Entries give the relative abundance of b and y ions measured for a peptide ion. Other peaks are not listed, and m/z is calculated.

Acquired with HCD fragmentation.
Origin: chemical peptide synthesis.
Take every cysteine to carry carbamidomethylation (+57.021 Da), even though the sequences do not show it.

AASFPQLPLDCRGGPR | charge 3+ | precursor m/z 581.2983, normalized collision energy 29
mz[143.081]=5 [b2]
mz[230.114]=7 [b3]
mz[351.677]=9 [y6 2+]
mz[514.259]=12 [y9 2+]
mz[570.801]=8 [y10 2+]
mz[634.830]=7 [y11 2+]
mz[683.356]=100 [y12 2+]
mz[702.346]=4 [y6]
mz[756.891]=7 [y13 2+]
mz[800.407]=22 [y14 2+]
mz[835.925]=2 [y15 2+]

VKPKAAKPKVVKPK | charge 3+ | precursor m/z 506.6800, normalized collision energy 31
mz[228.171]=13 [b2]
mz[244.166]=15 [y2]
mz[372.261]=2 [y3]
mz[398.276]=5 [y7 2+]
mz[471.329]=1 [y4]
mz[524.355]=6 [b5]
mz[533.361]=8 [y10 2+]
mz[570.397]=2 [y5]
mz[597.408]=6 [y11 2+]
mz[637.937]=4 [b12 2+]
mz[645.935]=100 [y12 2+]
mz[795.545]=5 [y7]
mz[1047.704]=5 [b10]
mz[1065.714]=2 [y10]

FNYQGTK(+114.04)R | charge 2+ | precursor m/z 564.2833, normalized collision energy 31
mz[175.119]=11 [y1]
mz[262.119]=75 [b2]
mz[425.182]=15 [b3]
mz[433.728]=14 [y6 2+]
mz[518.305]=14 [y3]
mz[575.326]=100 [y4]
mz[703.385]=54 [y5]
mz[866.448]=94 [y6]
mz[980.491]=11 [y7]

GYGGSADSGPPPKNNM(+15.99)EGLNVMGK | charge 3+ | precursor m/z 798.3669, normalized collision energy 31
mz[147.113]=21 [y1]
mz[204.134]=68 [y2]
mz[221.092]=61 [b2]
mz[278.114]=32 [b3]
mz[335.135]=14 [b4]
mz[335.175]=75 [y3]
mz[422.167]=11 [b5]
mz[434.243]=21 [y4]
mz[548.286]=32 [y5]
mz[718.392]=29 [y7]
mz[724.355]=32 [y13 2+]
mz[752.285]=7 [b9]
mz[772.882]=54 [y14 2+]
mz[821.408]=100 [y15 2+]
mz[847.434]=14 [y8]
mz[849.919]=36 [y16 2+]
mz[893.435]=57 [y17 2+]
mz[950.948]=43 [y18 2+]
mz[986.467]=29 [y19 2+]
mz[994.470]=11 [y9]
mz[1029.983]=14 [y20 2+]
mz[1058.494]=18 [y21 2+]
mz[1087.004]=54 [y22 2+]
mz[1108.513]=14 [y10]
mz[1222.555]=21 [y11]
mz[1447.703]=18 [y13]
mz[1544.756]=14 [y14]